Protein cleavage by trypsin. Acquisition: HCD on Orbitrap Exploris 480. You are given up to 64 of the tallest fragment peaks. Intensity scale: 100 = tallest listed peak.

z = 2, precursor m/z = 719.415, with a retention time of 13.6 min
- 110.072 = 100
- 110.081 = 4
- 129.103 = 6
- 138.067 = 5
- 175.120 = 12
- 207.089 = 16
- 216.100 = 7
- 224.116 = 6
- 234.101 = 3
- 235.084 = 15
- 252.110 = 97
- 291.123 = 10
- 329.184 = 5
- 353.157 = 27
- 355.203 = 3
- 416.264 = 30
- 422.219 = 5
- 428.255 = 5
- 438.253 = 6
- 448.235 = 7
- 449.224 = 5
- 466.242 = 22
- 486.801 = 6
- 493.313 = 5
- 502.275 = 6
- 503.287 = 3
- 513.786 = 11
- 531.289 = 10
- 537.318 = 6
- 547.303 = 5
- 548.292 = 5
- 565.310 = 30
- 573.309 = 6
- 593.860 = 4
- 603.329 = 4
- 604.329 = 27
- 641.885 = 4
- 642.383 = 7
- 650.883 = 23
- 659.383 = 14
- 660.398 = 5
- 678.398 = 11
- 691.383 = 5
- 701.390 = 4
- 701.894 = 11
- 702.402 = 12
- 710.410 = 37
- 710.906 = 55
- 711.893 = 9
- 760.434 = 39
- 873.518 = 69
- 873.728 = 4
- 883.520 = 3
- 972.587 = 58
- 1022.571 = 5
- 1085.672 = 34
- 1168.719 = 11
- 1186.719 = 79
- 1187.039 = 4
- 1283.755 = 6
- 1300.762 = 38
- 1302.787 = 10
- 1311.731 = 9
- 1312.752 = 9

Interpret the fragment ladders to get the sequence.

Precursor at m/z 719.415 and 2+, hence neutral mass 1436.815 Da.

We read the y series from the C-terminus, starting from water plus a proton (19.018):
y1 175.120: +156.102 = R
y 416.264: +241.144 = possibly L/I + Q
y 531.289: +115.025 = D
y 659.383: +128.094 = K
y 760.434: +101.051 = T
y 873.518: +113.084 = L/I
y 972.587: +99.069 = V
y 1085.672: +113.085 = L/I
y 1186.719: +101.047 = T
y 1300.762: +114.043 = N
Subtracting the last y ion from MH+: 137.06 = H

Series: b; read from: N-terminus; start: a proton (1.007):
b2 252.110: +251.103 = possibly H + N
b3 353.157: +101.047 = T
b4 466.242: +113.085 = L/I
b5 565.310: +99.068 = V
b6 678.398: +113.088 = L/I
b 1022.571: +344.173 = a gap of unknown composition

Reading, N- to C-terminus: HNTLVLTKD<241.144>R (unresolved stretches are given as masses). L is written for L/I.

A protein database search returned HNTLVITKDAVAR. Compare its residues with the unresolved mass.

AVA accounts for the 241.144 gap (calc. 241.143).
Peptide mass: 1436.810 Da (calculated).

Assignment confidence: almost certain, 99%
Explained peaks: H immonium at 110.072; b2 at 252.110; y11 at 1186.719; y8 at 873.518; y9 at 972.587; prec-NH3++ at 710.906; y7 at 760.434; y12 at 1300.762; prec-H2O++ at 710.410; y10 at 1085.672; b5 at 565.310; y4 at 416.264; b3 at 353.157; y12++ at 650.883; b4 at 466.242; b2-NH3 at 235.084; y6 at 659.383; y1 at 175.120; b6 at 678.398; y11-H2O at 1168.719; y5 at 531.289; int. NT at 216.100; b4-H2O at 448.235; a2 at 224.116; a5 at 537.318; y9++ at 486.801; y8-H2O++ at 428.255; b9 at 1022.571; int. NTL at 329.184; b5-NH3 at 548.292; b10++ at 547.303; y11++ at 593.860; y12-H2O++ at 641.885; b2-H2O at 234.101